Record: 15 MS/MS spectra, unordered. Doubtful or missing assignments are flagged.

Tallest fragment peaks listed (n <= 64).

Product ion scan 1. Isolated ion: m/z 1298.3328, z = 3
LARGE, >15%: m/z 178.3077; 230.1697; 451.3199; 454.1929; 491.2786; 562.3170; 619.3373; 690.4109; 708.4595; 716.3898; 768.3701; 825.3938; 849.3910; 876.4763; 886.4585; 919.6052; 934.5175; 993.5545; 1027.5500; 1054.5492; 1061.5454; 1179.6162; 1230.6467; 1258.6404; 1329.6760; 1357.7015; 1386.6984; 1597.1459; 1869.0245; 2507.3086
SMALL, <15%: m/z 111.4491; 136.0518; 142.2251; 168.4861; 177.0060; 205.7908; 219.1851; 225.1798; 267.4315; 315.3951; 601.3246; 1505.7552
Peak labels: 451.3199 = y1, 708.4595 = y4, 993.5545 = y7, 1179.6162 = y9, 2507.3086 = y20, 491.2786 = b2, 562.3170 = b3, 619.3373 = b4, 716.3898 = b5, 886.4585 = b7, 1054.5492 = b9, 1258.6404 = b11, 1329.6760 = b12, 1386.6984 = b13, 601.3246 = b4-H2O, 1230.6467 = a11, 690.4109 = internal-AK[+304.2071]GE
Putative peptide: [+304.2071]-GEAGPP[+15.9949]GPAGFAGP[+15.9949]P[+15.9949]GADGQP[+15.9949]GAK[+304.2071]GEP[+15.9949]GDTGVK[+304.2071]
Match confidence: tentative, 40%
Also possible: anything else (tentative, 60%)

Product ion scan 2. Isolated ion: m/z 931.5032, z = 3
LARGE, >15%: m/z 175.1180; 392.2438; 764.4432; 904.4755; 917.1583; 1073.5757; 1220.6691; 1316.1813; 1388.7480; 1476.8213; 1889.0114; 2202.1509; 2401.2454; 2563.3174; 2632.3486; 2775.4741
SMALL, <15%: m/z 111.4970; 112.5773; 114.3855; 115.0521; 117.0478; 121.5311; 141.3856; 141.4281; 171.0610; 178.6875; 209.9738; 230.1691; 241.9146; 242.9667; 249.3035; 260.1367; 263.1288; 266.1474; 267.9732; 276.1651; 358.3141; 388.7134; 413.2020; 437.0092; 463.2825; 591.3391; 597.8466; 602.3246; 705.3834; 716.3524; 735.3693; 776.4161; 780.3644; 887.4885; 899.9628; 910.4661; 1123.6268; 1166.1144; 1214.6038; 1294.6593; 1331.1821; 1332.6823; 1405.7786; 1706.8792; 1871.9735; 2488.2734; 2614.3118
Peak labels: 175.1180 = y1, 276.1651 = y2, 887.4885 = y8, 1405.7786 = y13, 1476.8213 = y14, 1889.0114 = y18, 2202.1509 = y22, 2401.2454 = y24, 392.2438 = b1, 463.2825 = b2, 591.3391 = b3, 705.3834 = b5, 776.4161 = b6, 904.4755 = b7, 1220.6691 = y11-NH3, 1388.7480 = y13-NH3, 1871.9735 = y18-NH3, 266.1474 = internal-PAP, 413.2020 = internal-PSVE
Putative peptide: [+304.2071]-SAQGGAQPSVEAPAPPRPTATQLTR
Match confidence: good, 90%
Calculated mass: 2791.4901 Da | Protein's organism: Mus musculus

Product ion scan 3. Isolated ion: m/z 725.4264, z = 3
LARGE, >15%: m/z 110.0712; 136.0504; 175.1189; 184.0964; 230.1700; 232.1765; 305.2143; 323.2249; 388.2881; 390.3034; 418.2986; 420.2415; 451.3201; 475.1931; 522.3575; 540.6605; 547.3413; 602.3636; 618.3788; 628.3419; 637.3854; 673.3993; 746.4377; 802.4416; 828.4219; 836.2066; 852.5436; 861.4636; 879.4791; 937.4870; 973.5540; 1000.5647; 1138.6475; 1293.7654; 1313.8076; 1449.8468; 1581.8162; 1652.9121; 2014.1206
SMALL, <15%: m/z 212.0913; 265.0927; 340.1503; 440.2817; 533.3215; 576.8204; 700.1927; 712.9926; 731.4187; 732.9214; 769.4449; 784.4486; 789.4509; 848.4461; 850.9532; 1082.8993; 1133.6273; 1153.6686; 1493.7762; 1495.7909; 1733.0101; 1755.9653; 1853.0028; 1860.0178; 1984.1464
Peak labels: 451.3201 = y1, 522.3575 = y2, 637.3854 = y3, 784.4486 = y4, 1313.8076 = y6, 418.2986 = b1, 547.3413 = b2, 618.3788 = b3, 746.4377 = b4, 861.4636 = b5, 1293.7654 = b6, 769.4449 = b8++, 1652.9121 = b9, 390.3034 = a1, 305.2143 = tag ion
Putative peptide: [+304.2071]-IEAQN[+0.9840]K[+304.2071]PFDAK[+304.2071]
Match confidence: firm, 99%
Calculated mass: 2173.2565 Da

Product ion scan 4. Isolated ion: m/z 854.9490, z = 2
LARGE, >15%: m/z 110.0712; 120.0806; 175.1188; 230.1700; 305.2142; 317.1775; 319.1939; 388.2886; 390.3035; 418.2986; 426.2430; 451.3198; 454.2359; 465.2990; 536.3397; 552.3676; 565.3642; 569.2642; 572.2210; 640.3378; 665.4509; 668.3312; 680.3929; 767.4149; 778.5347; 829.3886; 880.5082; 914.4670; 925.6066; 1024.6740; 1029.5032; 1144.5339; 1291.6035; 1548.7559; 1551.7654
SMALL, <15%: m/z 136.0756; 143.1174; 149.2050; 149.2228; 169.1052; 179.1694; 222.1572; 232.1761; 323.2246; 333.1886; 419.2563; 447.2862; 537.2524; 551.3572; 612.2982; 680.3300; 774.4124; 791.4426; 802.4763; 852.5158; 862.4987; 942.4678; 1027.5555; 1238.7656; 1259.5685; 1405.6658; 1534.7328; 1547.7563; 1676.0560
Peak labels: 451.3198 = y1, 829.3886 = y4, 942.4678 = y5, 1291.6035 = y8, 418.2986 = b1, 565.3642 = b2, 680.3929 = b3, 767.4149 = b4, 880.5082 = b5, 1029.5032 = b6, 1144.5339 = b7, 862.4987 = b5-H2O, 390.3035 = a1, 852.5158 = a5, 120.0806 = immonium F, 305.2142 = tag ion
Putative peptide: [+304.2071]-LFDSIC[+45.9877]N[+0.9840]NK[+304.2071]
Match confidence: tentative, 45%
Also possible: [+304.2071]-LFDSIC[+45.9877]NN[+0.9840]K[+304.2071] (tentative, 45%)

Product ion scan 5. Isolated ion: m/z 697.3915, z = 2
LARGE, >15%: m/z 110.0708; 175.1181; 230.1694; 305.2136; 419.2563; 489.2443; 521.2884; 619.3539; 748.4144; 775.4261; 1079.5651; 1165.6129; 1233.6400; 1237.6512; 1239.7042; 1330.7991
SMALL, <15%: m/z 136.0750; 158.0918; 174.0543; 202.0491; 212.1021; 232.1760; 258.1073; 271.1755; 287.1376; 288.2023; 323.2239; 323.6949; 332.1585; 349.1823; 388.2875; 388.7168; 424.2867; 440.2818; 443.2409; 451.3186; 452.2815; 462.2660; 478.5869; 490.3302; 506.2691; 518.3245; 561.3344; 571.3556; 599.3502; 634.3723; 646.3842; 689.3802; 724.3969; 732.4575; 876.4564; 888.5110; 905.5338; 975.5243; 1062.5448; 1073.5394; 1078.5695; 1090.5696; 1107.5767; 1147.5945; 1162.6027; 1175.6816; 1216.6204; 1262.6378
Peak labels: 175.1181 = y1, 288.2023 = y2, 506.2691 = y3, 619.3539 = y4, 876.4564 = y6, 975.5243 = y7, 419.2563 = b1, 518.3245 = b2, 646.3842 = b3, 775.4261 = b4, 888.5110 = b5, 158.0918 = y1-NH3, 271.1755 = y2-NH3, 489.2443 = y3-NH3, 490.3302 = a2, 305.2136 = tag ion
Putative peptide: [+304.2071]-NVQELW[+31.9898]LR
Match confidence: good, 90%
Calculated mass: 1392.7686 Da | Protein's organism: Mus musculus

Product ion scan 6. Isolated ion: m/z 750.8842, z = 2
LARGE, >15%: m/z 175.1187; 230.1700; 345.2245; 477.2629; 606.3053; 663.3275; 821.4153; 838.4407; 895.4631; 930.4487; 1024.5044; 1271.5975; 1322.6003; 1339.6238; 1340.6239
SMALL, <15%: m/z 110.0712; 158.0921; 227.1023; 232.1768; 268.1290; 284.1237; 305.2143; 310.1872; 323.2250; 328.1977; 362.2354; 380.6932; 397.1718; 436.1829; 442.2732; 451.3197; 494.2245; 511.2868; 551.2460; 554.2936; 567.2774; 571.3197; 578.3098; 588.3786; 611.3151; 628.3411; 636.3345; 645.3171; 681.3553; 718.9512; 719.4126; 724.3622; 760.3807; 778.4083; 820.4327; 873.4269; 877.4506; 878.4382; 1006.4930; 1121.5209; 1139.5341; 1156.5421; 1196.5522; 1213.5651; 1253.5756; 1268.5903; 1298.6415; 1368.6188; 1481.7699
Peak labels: 175.1187 = y1, 345.2245 = y3, 571.3197 = y5, 628.3411 = y6, 838.4407 = y8, 895.4631 = y9, 1024.5044 = y10, 1139.5341 = y11, 362.2354 = b1, 477.2629 = b2, 606.3053 = b3, 663.3275 = b4, 760.3807 = b5, 873.4269 = b6, 930.4487 = b7, 1156.5421 = b9, 1213.5651 = b10, 158.0921 = y1-NH3, 328.1977 = y3-NH3, 554.2936 = y5-NH3, 611.3151 = y6-NH3, 724.3622 = y7-NH3, 820.4327 = y8-H2O, 821.4153 = y8-NH3, 877.4506 = y9-H2O, 878.4382 = y9-NH3, 1006.4930 = y10-H2O, 1121.5209 = y11-H2O, 645.3171 = b4-H2O, 578.3098 = a3, 227.1023 = internal-PE, 268.1290 = internal-GPP[+15.9949], 284.1237 = internal-EGP, 397.1718 = internal-EGPP[+15.9949], 494.2245 = internal-PP[+15.9949]GPE, 551.2460 = internal-PP[+15.9949]GPEG, 567.2774 = internal-P[+15.9949]GPEGL, 305.2143 = tag ion
Putative peptide: [+304.2071]-GDEGPP[+15.9949]GPEGLR
Match confidence: fair, 75%
Also possible: anything else (speculative, 25%)

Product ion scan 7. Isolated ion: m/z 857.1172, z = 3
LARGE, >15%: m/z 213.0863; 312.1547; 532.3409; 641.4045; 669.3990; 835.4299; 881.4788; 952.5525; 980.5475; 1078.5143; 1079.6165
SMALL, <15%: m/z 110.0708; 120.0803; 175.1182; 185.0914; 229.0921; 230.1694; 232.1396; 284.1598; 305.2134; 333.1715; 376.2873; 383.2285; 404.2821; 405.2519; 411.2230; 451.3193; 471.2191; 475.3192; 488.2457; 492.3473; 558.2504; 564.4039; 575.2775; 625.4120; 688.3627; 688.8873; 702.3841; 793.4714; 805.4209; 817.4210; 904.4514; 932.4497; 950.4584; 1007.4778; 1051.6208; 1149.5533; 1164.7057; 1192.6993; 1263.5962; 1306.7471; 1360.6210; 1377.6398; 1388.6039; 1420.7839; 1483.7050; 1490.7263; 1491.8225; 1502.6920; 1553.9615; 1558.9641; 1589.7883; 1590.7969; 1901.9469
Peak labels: 175.1182 = y1, 488.2457 = y4, 575.2775 = y5, 688.3627 = y6, 835.4299 = y7, 950.4584 = y8, 1007.4778 = y9, 1078.5143 = y10, 1149.5533 = y11, 1263.5962 = y12, 1377.6398 = y13, 1490.7263 = y14, 1589.7883 = y15, 404.2821 = b1, 475.3192 = b2, 532.3409 = b3, 669.3990 = b4, 881.4788 = b6, 980.5475 = b7, 1079.6165 = b8, 1192.6993 = b9, 1306.7471 = b10, 1420.7839 = b11, 1491.8225 = b12, 471.2191 = y4-NH3, 558.2504 = y5-NH3, 817.4210 = y7-H2O, 932.4497 = y8-H2O, 1360.6210 = y13-NH3, 702.3841 = b11-NH3++, 376.2873 = a1, 641.4045 = a4, 952.5525 = a7, 1051.6208 = a8, 1164.7057 = a9, 185.0914 = internal-SP, 213.0863 = internal-PD, 229.0921 = internal-NN, 312.1547 = internal-PDV, 411.2230 = internal-PDVV, 110.0708 = immonium H, 120.0803 = immonium F, 305.2134 = tag ion
Putative peptide: [+304.2071]-VAGHPDVVINNAAGN[+0.9840]FISPSER
Match confidence: firm, 99%
Calculated mass: 2568.3257 Da | Protein's organism: Mus musculus

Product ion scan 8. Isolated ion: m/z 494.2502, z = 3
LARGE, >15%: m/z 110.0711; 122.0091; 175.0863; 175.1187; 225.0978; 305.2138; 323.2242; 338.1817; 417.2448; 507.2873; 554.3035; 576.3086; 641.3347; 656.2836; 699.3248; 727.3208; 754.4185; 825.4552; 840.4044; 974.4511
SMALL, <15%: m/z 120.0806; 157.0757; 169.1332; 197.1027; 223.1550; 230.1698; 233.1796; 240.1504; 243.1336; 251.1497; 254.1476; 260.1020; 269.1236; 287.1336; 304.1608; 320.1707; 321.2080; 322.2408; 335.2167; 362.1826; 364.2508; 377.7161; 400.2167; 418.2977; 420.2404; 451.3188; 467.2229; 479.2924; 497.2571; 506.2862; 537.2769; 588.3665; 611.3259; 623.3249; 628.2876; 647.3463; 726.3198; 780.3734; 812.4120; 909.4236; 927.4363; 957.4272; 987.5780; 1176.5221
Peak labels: 175.1187 = y1, 304.1608 = y2, 417.2448 = y3, 554.3035 = y4, 641.3347 = y5, 754.4185 = y6, 377.7161 = y6++, 825.4552 = y7, 974.4511 = y8, 507.2873 = b1, 656.2836 = b2, 727.3208 = b3, 840.4044 = b4, 927.4363 = b5, 287.1336 = y2-NH3, 400.2167 = y3-NH3, 537.2769 = y4-NH3, 623.3249 = y5-H2O, 957.4272 = y8-NH3, 909.4236 = b5-H2O, 479.2924 = a1, 628.2876 = a2, 699.3248 = a3, 812.4120 = a4, 197.1027 = internal-SH-CO, 223.1550 = internal-HL-CO, 225.0978 = internal-SH, 243.1336 = internal-LE, 251.1497 = internal-HL, 320.1707 = internal-LSH-H2O, 338.1817 = internal-LSH, 467.2229 = internal-SHLE, 110.0711 = immonium H, 305.2138 = tag ion
Putative peptide: [+304.2071]-W[+15.9949]C[+45.9877]ALSHLER
Match confidence: tentative, 40%
Also possible: anything else (tentative, 60%)

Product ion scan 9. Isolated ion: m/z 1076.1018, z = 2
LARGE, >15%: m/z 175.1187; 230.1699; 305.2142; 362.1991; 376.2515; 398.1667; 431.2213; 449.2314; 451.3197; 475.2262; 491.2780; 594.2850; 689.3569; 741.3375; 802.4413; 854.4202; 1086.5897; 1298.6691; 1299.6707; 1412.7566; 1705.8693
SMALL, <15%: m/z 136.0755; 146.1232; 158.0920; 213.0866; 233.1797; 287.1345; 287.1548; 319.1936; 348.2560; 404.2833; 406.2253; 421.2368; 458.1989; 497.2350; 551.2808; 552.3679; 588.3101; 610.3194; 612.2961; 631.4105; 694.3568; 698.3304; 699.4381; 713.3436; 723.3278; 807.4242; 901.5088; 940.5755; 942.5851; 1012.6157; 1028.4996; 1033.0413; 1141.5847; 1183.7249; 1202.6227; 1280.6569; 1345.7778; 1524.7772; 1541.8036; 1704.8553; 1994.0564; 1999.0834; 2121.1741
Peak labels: 451.3197 = y1, 552.3679 = y2, 699.4381 = y3, 940.5755 = y6, 376.2515 = b1, 491.2780 = b2, 807.4242 = b5, 348.2560 = a1, 136.0755 = immonium Y, 305.2142 = tag ion
Putative peptide: [+304.2071]-AN[+0.9840]NTTYGLAAGLFTK[+304.2071]
Match confidence: fair, 80%
Also possible: anything else (speculative, 20%)

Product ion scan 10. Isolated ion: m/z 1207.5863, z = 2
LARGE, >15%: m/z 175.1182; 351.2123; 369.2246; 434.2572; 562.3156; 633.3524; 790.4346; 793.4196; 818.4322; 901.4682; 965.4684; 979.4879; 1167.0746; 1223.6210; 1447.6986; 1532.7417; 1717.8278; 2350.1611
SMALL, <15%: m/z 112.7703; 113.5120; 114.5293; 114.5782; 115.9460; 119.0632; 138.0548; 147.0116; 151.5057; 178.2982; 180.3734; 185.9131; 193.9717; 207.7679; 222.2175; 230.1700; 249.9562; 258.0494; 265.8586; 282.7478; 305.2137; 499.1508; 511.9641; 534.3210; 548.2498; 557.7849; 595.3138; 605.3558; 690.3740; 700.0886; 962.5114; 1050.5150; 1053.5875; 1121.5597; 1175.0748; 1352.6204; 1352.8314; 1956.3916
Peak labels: 175.1182 = y1, 369.2246 = y3, 595.3138 = y5, 793.4196 = y7, 979.4879 = y9, 1050.5150 = y10, 1121.5597 = y11, 434.2572 = b1, 562.3156 = b2, 633.3524 = b3, 690.3740 = b4, 818.4322 = b5, 965.4684 = b6, 351.2123 = y3-H2O, 901.4682 = b6-CH4SO, 534.3210 = a2, 605.3558 = a3, 790.4346 = a5, 305.2137 = tag ion
Putative peptide: [+304.2071]-EQAGQM[+15.9949]PETAAGEPTPEPPR at M+1
Match confidence: firm, 99%
Calculated mass: 2412.1552 Da | Protein's organism: Mus musculus

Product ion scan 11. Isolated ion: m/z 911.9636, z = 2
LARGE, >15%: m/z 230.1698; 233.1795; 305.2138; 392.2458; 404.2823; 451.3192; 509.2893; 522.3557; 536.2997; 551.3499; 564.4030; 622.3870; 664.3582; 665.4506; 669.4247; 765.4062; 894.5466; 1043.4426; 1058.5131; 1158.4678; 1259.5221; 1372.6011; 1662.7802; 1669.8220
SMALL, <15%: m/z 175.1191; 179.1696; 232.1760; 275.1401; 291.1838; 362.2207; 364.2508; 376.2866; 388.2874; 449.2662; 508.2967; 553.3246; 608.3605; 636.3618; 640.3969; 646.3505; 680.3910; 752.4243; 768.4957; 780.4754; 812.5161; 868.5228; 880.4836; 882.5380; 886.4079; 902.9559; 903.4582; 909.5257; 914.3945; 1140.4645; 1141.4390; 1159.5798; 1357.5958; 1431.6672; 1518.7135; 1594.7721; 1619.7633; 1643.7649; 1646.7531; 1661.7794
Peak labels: 451.3192 = y1, 564.4030 = y2, 665.4506 = y3, 780.4754 = y4, 909.5257 = y5, 1058.5131 = y6, 1431.6672 = y10, 392.2458 = b1, 449.2662 = b2, 536.2997 = b3, 664.3582 = b4, 765.4062 = b5, 914.3945 = b6, 1043.4426 = b7, 1158.4678 = b8, 1259.5221 = b9, 1372.6011 = b10, 646.3505 = b4-H2O, 1140.4645 = b8-H2O, 1141.4390 = b8-NH3, 364.2508 = a1, 636.3618 = a4, 886.4079 = a6, 902.9559 = p-H2O++, 903.4582 = p-NH3++, 305.2138 = tag ion
Putative peptide: [+304.2071]-SGSQTC[+45.9877]EDTLK[+304.2071]
Match confidence: good, 90%
Protein's organism: Mus musculus

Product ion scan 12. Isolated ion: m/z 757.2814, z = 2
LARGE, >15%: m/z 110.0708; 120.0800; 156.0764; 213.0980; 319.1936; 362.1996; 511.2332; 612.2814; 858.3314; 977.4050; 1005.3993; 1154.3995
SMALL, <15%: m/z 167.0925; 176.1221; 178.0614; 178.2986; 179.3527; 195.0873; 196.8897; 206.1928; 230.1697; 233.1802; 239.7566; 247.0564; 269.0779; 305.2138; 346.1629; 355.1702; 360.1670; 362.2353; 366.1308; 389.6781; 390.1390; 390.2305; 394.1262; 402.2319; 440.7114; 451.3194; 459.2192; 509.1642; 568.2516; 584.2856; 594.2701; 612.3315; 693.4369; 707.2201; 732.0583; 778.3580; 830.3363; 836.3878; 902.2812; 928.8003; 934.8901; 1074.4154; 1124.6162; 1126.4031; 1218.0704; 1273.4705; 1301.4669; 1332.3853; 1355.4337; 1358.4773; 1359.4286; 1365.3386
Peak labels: 156.0764 = y1, 213.0980 = y2, 360.1670 = y3, 509.1642 = y4, 902.2812 = y7, 362.2353 = b1, 511.2332 = b2, 612.2814 = b3, 858.3314 = b5, 1005.3993 = b6, 1154.3995 = b7, 1301.4669 = b8, 1358.4773 = b9, 195.0873 = y2-H2O, 594.2701 = b3-H2O, 584.2856 = a3, 830.3363 = a5, 977.4050 = a6, 1126.4031 = a7, 1273.4705 = a8, 247.0564 = internal-PC[+45.9877], 394.1262 = internal-PC[+45.9877]F, 110.0708 = immonium H, 120.0800 = immonium F, 305.2138 = tag ion
Putative peptide: [+304.2071]-GC[+45.9877]TPC[+45.9877]FC[+45.9877]FGH
Match confidence: good, 90%
Protein's organism: Mus musculus

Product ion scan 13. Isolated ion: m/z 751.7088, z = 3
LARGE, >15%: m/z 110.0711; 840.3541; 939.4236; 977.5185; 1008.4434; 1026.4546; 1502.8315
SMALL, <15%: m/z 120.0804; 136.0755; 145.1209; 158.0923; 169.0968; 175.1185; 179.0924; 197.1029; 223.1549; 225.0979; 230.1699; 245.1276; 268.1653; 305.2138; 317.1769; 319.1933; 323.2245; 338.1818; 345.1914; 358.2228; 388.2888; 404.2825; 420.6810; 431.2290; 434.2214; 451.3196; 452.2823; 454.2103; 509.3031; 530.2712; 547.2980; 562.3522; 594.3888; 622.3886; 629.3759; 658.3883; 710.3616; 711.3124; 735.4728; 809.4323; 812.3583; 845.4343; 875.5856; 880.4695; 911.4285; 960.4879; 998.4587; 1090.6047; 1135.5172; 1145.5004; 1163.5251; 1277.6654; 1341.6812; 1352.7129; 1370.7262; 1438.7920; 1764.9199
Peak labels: 175.1185 = y1, 547.2980 = y5, 710.3616 = y6, 809.4323 = y7, 880.4695 = y8, 977.5185 = y9, 1090.6047 = y10, 454.2103 = b1, 711.3124 = b3, 840.3541 = b4, 939.4236 = b5, 1026.4546 = b6, 158.0923 = y1-NH3, 530.2712 = y5-NH3, 960.4879 = y9-NH3, 1008.4434 = b6-H2O, 1145.5004 = b7-H2O, 812.3583 = a4, 911.4285 = a5, 998.4587 = a6, 169.0968 = internal-PA, 197.1029 = internal-SH-CO, 225.0979 = internal-SH, 268.1653 = internal-PAV, 338.1818 = internal-SHI, 431.2290 = internal-PAVY, 110.0711 = immonium H, 120.0804 = immonium F, 136.0755 = immonium Y, 305.2138 = tag ion
Putative peptide: [+304.2071]-C[+45.9877]QEEVSHIPAVYPGAFR
Match confidence: good, 90%
Protein's organism: Mus musculus

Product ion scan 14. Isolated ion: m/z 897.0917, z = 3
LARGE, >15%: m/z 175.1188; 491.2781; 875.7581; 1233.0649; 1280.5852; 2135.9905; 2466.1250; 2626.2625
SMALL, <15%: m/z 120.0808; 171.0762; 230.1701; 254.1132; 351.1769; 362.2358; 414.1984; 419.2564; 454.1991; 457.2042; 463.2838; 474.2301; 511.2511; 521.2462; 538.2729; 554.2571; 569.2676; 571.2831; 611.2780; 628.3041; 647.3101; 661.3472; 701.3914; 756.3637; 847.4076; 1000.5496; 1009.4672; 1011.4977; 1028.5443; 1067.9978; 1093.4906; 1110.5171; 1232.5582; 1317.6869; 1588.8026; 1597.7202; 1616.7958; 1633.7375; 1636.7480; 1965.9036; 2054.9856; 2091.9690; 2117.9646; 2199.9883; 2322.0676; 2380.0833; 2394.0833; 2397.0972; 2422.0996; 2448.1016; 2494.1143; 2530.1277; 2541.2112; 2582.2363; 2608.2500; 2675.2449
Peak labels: 175.1188 = y1, 474.2301 = y4, 571.2831 = y5, 628.3041 = y6, 756.3637 = y7, 362.2358 = b1, 491.2781 = b2, 661.3472 = b4, 1028.5443 = b8, 1616.7958 = b14, 457.2042 = y4-NH3, 554.2571 = y5-NH3, 611.2780 = y6-NH3, 1009.4672 = y10-CH4SO, 1110.5171 = y11-CH4SO, 1280.5852 = y13-CH4SO, 1597.7202 = y16-CH4SO, 2054.9856 = b19-CH4SO, 463.2838 = a2, 1000.5496 = a8, 1588.8026 = a14, 875.7581 = p-CH4SO+++, 538.2729 = internal-P[+15.9949]GPGGR, 120.0808 = immonium F
Putative peptide: [+304.2071]-GEP[+15.9949]GPGGRP[+15.9949]GFP[+15.9949]GTP[+15.9949]GM[+15.9949]QGPP[+15.9949]GER
Match confidence: speculative, 35%
Also possible: anything else (fair, 65%)

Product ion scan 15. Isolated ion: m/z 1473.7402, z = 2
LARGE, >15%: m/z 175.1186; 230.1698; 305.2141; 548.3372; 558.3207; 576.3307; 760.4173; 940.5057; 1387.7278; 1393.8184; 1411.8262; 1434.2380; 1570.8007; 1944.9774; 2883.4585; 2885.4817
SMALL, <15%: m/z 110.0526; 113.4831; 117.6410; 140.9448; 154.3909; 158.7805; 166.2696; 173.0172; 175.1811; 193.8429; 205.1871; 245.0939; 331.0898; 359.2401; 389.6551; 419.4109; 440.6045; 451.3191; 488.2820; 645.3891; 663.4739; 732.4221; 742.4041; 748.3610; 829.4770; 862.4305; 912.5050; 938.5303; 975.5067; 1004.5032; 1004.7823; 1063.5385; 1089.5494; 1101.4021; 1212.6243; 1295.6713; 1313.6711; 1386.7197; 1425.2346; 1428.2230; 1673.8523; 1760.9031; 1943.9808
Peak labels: 175.1186 = y1, 359.2401 = y3, 488.2820 = y4, 862.4305 = y8, 975.5067 = y9, 1089.5494 = y10, 1386.7197 = y13, 1570.8007 = y15, 576.3307 = b3, 760.4173 = b5, 1004.5032 = b7, 558.3207 = b3-H2O, 742.4041 = b5-H2O, 940.5057 = b7-CH4SO, 548.3372 = a3, 732.4221 = a5, 305.2141 = tag ion
Putative peptide: [+304.2071]-PSSPSPM[+15.9949]PSSTPSPSLNLGSTEEAIR
Match confidence: tentative, 55%
Also possible: [+304.2071]-PSSPSP[+15.9949]MPSSTPSPSLNLGSTEEAIR (speculative, 35%)
Protein's organism: Mus musculus

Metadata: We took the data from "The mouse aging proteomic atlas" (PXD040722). Taxon: Mus musculus. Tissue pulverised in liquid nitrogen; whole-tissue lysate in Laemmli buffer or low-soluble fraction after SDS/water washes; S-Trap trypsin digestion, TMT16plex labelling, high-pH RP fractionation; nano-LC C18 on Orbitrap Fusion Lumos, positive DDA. Proteins were digested with trypsin. For these measurements the instrument was Orbitrap Fusion Lumos.